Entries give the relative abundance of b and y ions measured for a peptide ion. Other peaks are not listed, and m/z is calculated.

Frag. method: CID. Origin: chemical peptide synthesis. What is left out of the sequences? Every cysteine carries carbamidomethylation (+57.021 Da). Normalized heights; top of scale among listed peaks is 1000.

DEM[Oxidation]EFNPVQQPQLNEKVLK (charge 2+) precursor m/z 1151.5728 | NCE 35
(359.265,13) [y3] (392.112,22) [b3] (487.360,35) [y4] (521.155,58) [b4] (616.403,26) [y5] (662.883,6) [y11++] (668.223,63) [b5] (712.417,12) [y12++]
(730.446,71) [y6] (760.943,84) [y13++] (782.266,97) [b6] (817.965,91) [y14++] (843.530,64) [y7] (879.319,17) [b7] (891.499,117) [y15++] (956.020,40) [y16++]
(971.588,27) [y8] (972.444,9) [b16++] (978.387,124) [b8] (1021.978,29) [b17++] (1029.538,112) [y17++] (1068.641,1000) [y9] (1078.520,106) [b18++] (1094.059,330) [y18++]
(1106.446,104) [b9] (1196.700,168) [y10] (1234.505,172) [b10] (1324.758,160) [y11] (1331.557,7) [b11] (1423.827,35) [y12] (1459.616,14) [b12] (1520.880,679) [y13]
(1572.700,24) [b13] (1634.922,151) [y14] (1686.743,8) [b14] (1781.991,22) [y15] (1815.785,17) [b15] (1911.033,4) [y16] (1943.880,6) [b16]

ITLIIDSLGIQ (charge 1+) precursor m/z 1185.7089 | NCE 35
(441.307,17) [b4] (517.298,27) [y5] (554.391,28) [b5] (632.325,34) [y6] (669.418,34) [b6] (745.409,44) [y7] (756.450,120) [b7] (858.493,18) [y8]
(869.534,191) [b8] (926.556,717) [b9] (971.577,10) [y9] (1039.640,1000) [b10] (1072.625,15) [y10]

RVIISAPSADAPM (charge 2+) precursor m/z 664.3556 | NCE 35
(247.111,385) [y2] (256.177,5) [b2] (318.148,35) [y3] (369.237,33) [b7++] (369.261,33) [b3] (412.753,1) [b8++] (433.175,12) [y4] (448.272,1) [b9++]
(482.345,101) [b4] (504.212,10) [y5] (505.785,27) [b10++] (541.304,85) [b11++] (569.377,41) [b5] (589.830,72) [b12++] (591.244,5) [y6] (640.414,323) [b6]
(688.297,263) [y7] (737.467,6) [b7] (759.334,39) [y8] (824.499,25) [b8] (846.366,78) [y9] (895.536,56) [b9] (959.450,39) [y10] (1010.563,89) [b10]
(1072.534,7) [y11] (1081.600,1000) [b11] (1171.603,1) [y12] (1178.653,1) [b12]

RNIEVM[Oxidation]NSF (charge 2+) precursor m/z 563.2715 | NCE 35
(166.086,21) [y1] (253.118,47) [y2] (257.143,1) [b4++] (271.151,7) [b2] (306.677,1) [b5++] (367.161,58) [y3] (380.195,18) [b6++] (384.235,46) [b3]
(437.216,33) [b7++] (480.732,1000) [b8++] (513.278,98) [b4] (514.197,167) [y4] (612.346,237) [b5] (613.265,130) [y5] (742.308,27) [y6] (759.382,196) [b6]
(855.392,7) [y7] (873.425,89) [b7] (960.457,100) [b8] (969.435,1) [y8]

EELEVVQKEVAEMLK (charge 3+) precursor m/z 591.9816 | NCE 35
(196.122,3) [y3++] (259.092,38) [b2] (260.197,94) [y2] (296.162,34) [y5++] (345.696,96) [y6++] (372.177,12) [b3] (391.237,257) [y3] (410.218,8) [y7++]
(474.265,477) [y8++] (478.258,25) [b8++] (501.219,24) [b4] (520.280,366) [y4] (538.294,403) [y9++] (542.780,103) [b9++] (587.829,1) [y10++] (591.317,1) [y5]
(592.314,1) [b10++] (600.288,6) [b5] (627.832,6) [b11++] (637.363,1000) [y11++] (690.385,653) [y6] (692.354,42) [b12++] (699.356,18) [b6] (701.884,457) [y12++]
(757.874,20) [b13++] (758.426,264) [y13++] (814.416,24) [b14++] (819.428,251) [y7] (822.948,20) [y14++] (827.415,14) [b7] (947.523,138) [y8] (955.509,3) [b8]
(1075.582,2) [y9] (1084.552,10) [b9] (1183.620,1) [b10]

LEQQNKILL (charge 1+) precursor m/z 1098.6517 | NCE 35
(358.270,1) [y3] (371.193,29) [b3] (486.365,23) [y4] (499.251,58) [b4] (600.408,22) [y5] (613.294,97) [b5] (728.466,15) [y6] (741.389,192) [b6]
(854.473,1000) [b7] (856.525,59) [y7] (967.557,779) [b8] (985.568,21) [y8]

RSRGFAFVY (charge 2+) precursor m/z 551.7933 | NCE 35
(182.081,165) [y1] (229.135,15) [b4++] (244.140,26) [b2] (281.150,120) [y2] (302.669,30) [b5++] (338.188,119) [b6++] (400.242,98) [b3] (411.722,958) [b7++]
(428.218,8) [y3] (430.227,9) [y7++] (457.263,27) [b4] (461.256,1000) [b8++] (499.255,39) [y4] (604.331,14) [b5] (646.324,4) [y5] (675.369,28) [b6]
(703.345,6) [y6] (822.437,118) [b7] (859.446,45) [y7] (921.505,83) [b8] (946.478,86) [y8]

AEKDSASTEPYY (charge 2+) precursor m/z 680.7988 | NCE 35
(201.087,8) [b2] (301.643,1) [b6++] (329.182,12) [b3] (345.145,151) [y2] (345.159,151) [b7++] (395.682,1) [b8++] (442.197,1000) [y3] (444.209,40) [b4]
(460.204,4) [b9++] (508.730,34) [b10++] (531.241,51) [b5] (571.240,139) [y4] (590.262,242) [b11++] (602.278,245) [b6] (645.280,13) [y11++] (672.288,2) [y5]
(689.310,68) [b7] (759.320,147) [y6] (790.358,176) [b8] (830.357,43) [y7] (917.389,20) [y8] (919.400,963) [b9] (1016.453,32) [b10] (1032.416,39) [y9]
(1160.511,74) [y10] (1179.516,120) [b11] (1289.553,1) [y11]

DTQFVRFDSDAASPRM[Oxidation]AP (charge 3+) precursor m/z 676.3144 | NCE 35
(217.082,9) [b2] (294.152,32) [y5++] (334.143,6) [y3] (337.668,70) [y6++] (345.140,23) [b3] (373.187,51) [y7++] (374.193,8) [b6++] (408.705,30) [y8++]
(466.219,28) [y9++] (490.244,34) [y4] (492.209,36) [b4] (505.241,35) [b8++] (509.735,34) [y10++] (548.757,57) [b9++] (567.248,20) [y11++] (587.297,493) [y5]
(591.277,58) [b5] (606.270,142) [b10++] (640.782,43) [y12++] (641.789,541) [b11++] (718.833,81) [y13++] (720.823,427) [b13++] (745.366,294) [y7] (747.378,66) [b6]
(768.367,68) [y14++] (769.350,37) [b14++] (816.403,57) [y8] (841.901,116) [y15++] (847.400,20) [b15++] (894.447,16) [b7] (905.931,56) [y16++] (920.918,156) [b16++]
(931.430,14) [y9] (956.436,1000) [b17++] (956.455,1000) [y17++] (1009.474,44) [b8] (1018.462,16) [y10] (1096.506,18) [b9] (1133.489,4) [y11] (1211.533,45) [b10]
(1280.558,1) [y12] (1282.570,39) [b11] (1353.607,33) [b12] (1440.639,9) [b13] (1682.796,1) [y15] (1693.793,1) [b15]

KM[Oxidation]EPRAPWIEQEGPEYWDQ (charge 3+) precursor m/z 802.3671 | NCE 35
(251.620,1) [b4++] (262.103,52) [y2] (276.138,1) [b2] (329.671,5) [b5++] (365.189,15) [b6++] (405.180,9) [b3] (448.183,82) [y3] (502.233,1) [b4]
(506.755,74) [b8++] (563.297,243) [b9++] (611.246,71) [y4] (627.819,154) [b10++] (658.334,2) [b5] (691.848,161) [b11++] (729.371,18) [b6] (740.289,7) [y5]
(756.369,199) [b12++] (784.880,154) [b13++] (826.424,1) [b7] (833.406,21) [b14++] (837.341,43) [y6] (894.363,126) [y7] (897.928,427) [b15++] (952.434,1) [y15++]
(979.459,854) [b16++] (1000.961,35) [y16++] (1012.503,4) [b8] (1023.405,43) [y8] (1065.482,16) [y17++] (1072.499,1000) [b17++] (1125.587,2) [b9] (1130.012,698) [b18++]
(1139.000,11) [y18++] (1151.464,40) [y9] (1254.630,2) [b10] (1280.507,64) [y10] (1382.688,1) [b11] (1393.591,21) [y11] (1511.731,1) [b12] (1579.670,1) [y12]
(1676.723,5) [y13] (1747.760,2) [y14] (1957.911,1) [b16]

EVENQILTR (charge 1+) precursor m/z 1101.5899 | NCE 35
(358.161,4) [b3] (389.251,31) [y3] (472.204,11) [b4] (502.335,59) [y4] (600.262,81) [b5] (630.393,86) [y5] (713.346,52) [b6] (744.436,1000) [y6]
(826.430,27) [b7] (873.479,42) [y7] (927.478,16) [b8] (972.547,562) [y8]